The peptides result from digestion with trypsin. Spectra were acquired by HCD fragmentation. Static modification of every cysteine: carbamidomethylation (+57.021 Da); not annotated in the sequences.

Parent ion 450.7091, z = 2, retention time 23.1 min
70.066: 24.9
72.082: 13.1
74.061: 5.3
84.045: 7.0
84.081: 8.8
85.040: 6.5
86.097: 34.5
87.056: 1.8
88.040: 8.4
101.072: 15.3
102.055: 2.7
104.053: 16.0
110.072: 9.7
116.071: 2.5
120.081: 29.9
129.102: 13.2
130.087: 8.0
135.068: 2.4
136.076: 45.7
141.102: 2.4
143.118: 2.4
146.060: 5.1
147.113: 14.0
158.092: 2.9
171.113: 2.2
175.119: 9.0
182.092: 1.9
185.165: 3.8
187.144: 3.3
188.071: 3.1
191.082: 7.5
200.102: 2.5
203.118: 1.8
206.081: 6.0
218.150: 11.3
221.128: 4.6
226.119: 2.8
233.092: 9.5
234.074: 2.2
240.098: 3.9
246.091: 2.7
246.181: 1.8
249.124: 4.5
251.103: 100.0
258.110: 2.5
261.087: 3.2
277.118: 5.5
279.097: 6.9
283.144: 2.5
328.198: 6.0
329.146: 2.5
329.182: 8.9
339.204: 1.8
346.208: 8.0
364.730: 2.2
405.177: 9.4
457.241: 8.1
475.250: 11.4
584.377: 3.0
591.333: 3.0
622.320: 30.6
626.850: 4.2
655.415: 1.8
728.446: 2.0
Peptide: DYFEQAK (secure)
Molecular formula: C41H57N9O14 | Precursor error: +1.3 ppm | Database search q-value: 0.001 | Precursor neutral mass: 899.404 Da | Order taken from the database: D1-Y2
Identified fragments: 84.045 imm E-H2O | 84.081 imm K-NH3 | 88.040 a1 | 101.072 imm Q | 102.055 imm E | 120.081 imm F | 129.102 y1-H2O | 130.087 y1-NH3 | 136.076 imm Y | 147.113 y1 | 200.102 internal QA | 218.150 y2 | 240.098 internal EQ-H2O | 249.124 internal FE-CO | 251.103 a2 | 258.110 internal EQ | 261.087 b2-H2O | 277.118 internal FE | 279.097 b2 | 328.198 y3-H2O | 329.146 internal EQA | 329.182 y3-NH3 | 346.208 y3 | 405.177 internal FEQ | 457.241 y4-H2O | 475.250 y4 | 622.320 y5